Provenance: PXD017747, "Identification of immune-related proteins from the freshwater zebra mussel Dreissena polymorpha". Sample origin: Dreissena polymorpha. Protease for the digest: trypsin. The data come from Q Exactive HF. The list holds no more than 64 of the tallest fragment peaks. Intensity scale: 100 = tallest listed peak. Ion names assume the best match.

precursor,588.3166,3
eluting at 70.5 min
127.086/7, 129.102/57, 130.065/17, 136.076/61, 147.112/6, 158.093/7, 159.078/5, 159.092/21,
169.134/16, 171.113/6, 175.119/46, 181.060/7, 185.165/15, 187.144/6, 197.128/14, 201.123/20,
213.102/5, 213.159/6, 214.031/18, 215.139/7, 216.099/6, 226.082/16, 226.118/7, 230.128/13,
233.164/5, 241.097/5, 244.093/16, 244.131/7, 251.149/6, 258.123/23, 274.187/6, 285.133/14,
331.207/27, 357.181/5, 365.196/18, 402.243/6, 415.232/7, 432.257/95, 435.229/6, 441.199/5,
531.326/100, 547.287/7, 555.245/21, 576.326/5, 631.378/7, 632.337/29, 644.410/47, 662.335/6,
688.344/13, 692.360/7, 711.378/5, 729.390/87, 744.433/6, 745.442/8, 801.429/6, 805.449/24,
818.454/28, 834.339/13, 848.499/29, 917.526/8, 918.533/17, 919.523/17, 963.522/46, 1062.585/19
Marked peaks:
y1 175.12
y2 274.19
y3 331.21
y4 432.26
y5 531.33
y6 644.41
y8 848.50
y9 963.52
y10 1062.59
b2 244.09
b3 357.18
y1-NH3 158.09
y4-NH3 415.23
b2-H2O 226.08
b4-NH3 441.20
b5-H2O 555.25
a2 216.10
TG internal 159.08
LV-CO internal 185.17
LT-CO internal 187.14
LT-H2O internal 197.13
VT internal 201.12
LV internal 213.16
LT internal 215.14
DK internal 244.13
What it could be:
1. QDLTDKVDGFLVTGVR: almost certain, 99%
Precursor mass error: +1.1 ppm | Backbone bonds with an ion: 11 of 15 | Organism: Dreissena polymorpha | Precursor neutral mass: 1761.928 Da